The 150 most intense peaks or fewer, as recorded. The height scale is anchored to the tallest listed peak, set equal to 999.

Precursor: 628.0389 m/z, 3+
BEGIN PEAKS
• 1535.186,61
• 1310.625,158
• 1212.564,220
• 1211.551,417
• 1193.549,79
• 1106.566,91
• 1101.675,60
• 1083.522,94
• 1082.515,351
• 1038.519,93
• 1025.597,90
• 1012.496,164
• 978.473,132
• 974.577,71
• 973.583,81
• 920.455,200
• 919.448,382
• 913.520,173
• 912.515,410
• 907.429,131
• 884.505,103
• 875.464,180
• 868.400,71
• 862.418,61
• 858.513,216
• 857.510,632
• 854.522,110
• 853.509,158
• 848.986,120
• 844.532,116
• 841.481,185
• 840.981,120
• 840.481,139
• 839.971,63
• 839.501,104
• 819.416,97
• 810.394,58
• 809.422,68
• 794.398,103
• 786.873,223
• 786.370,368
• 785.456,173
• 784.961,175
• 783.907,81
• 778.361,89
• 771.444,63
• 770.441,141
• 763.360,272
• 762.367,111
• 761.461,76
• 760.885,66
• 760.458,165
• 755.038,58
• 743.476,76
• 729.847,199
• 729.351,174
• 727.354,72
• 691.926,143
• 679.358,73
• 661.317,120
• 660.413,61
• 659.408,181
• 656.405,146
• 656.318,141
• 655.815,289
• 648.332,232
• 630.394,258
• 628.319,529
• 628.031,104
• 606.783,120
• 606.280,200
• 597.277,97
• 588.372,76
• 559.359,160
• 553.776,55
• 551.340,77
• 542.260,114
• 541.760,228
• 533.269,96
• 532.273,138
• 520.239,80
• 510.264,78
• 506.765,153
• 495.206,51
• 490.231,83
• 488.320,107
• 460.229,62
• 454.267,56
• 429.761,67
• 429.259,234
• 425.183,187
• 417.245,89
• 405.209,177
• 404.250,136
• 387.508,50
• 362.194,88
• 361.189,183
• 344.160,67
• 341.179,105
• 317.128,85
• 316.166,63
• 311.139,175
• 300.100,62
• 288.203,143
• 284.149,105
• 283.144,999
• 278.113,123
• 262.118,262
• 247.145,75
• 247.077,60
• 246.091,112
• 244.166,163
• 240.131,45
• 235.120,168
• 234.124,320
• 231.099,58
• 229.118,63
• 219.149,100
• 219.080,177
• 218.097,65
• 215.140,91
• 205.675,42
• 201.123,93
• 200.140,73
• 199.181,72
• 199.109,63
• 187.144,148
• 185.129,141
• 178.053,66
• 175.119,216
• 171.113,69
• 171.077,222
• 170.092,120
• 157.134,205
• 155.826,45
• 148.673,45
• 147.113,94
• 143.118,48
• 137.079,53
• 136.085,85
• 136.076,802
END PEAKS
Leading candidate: AKIITEGAGALPTAAILSGK, 0.98
PTMs: none | Monoisotopic mass: 1881.0935 Da | Backbone bonds with an ion: 10 of 19 | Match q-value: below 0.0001 | From protein: L-threonine dehydratase catabolic TdcB (tdcB, Q99U50) | Location: 283-302 | Protein's organism: Staphylococcus aureus | Observed mass: 1881.095 Da | Order not shown by the fragments: A1-K2, I3-E6, G7-G9, A15-I16, L17-G19
Marked peaks:
  147.11 y1
  404.25 y4
  588.37 y6
  659.41 y7
  760.46 y8
  857.51 y9
  429.26 y9^2
  200.14 b2
  656.41 b6
  841.48 b9
  912.52 b10
  1025.60 b11
  839.50 y9-H2O
  840.48 y9-NH3
  429.76 y9^2 13C
  660.41 y7 13C
  761.46 y8 13C
  858.51 y9 13C
  913.52 b10 13C
Further peaks fit a co-eluting peptide: FYNFVEYGVDKDTER (3+, m/z 627.96): y1 175.12, b2 311.14, y3 405.21, b3 425.18, y4 520.24, y5 648.33, y6 763.36, y8 919.45, y9 1082.52, y10 1211.55, y11 1310.63

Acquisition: The sample under study is from Staphylococcus aureus. The sample: material: cytoplasmic proteins; method: label-free nanoLC-MS/MS. Enzymatic digestion was performed using trypsin.